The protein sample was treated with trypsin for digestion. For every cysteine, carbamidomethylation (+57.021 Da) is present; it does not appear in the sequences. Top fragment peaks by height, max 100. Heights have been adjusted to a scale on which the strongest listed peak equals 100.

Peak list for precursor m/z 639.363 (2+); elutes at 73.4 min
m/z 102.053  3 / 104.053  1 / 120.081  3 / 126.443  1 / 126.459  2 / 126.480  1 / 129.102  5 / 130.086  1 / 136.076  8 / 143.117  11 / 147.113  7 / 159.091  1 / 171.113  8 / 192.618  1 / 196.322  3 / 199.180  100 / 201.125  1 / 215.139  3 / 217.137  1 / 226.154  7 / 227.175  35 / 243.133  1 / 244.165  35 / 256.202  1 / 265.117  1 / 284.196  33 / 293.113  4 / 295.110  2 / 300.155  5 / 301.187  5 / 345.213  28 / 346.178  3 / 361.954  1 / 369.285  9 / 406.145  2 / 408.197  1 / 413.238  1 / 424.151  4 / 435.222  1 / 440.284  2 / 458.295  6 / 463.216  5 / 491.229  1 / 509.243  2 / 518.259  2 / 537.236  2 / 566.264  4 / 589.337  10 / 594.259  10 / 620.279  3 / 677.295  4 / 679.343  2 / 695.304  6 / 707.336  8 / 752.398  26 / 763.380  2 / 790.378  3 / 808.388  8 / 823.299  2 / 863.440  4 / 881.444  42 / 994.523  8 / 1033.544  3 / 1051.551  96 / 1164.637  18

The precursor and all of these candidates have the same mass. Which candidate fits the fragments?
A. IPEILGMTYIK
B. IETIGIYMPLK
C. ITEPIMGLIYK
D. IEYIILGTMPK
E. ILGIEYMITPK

(E)

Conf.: almost certain
Assigned peaks:
mz,ion
104.053,imm M
129.102,y1-H2O
130.086,y1-NH3
136.076,imm Y
143.117,int(LG-CO)
147.113,y1
171.113,int(LG)
199.180,a2
215.139,int(IT)
226.154,y2-H2O
227.175,b2
243.133,int(IE)
244.165,y2
256.202,a3
265.117,int(EY-CO)
284.196,b3
293.113,int(EY)
295.110,int(YM)
300.155,int(GIE)
345.213,y3
346.178,int(MIT)
406.145,int(EYM-H2O)
408.197,int(YMI)
413.238,int(LGIE)
424.151,int(EYM)
440.284,y4-H2O
458.295,y4
463.216,int(GIEY)
509.243,int(YMIT)
537.236,int(IEYM)
589.337,y5
752.398,y6
863.440,y7-H2O
881.444,y7
994.523,y8
1033.544,y9-H2O
1051.551,y9
1164.637,y10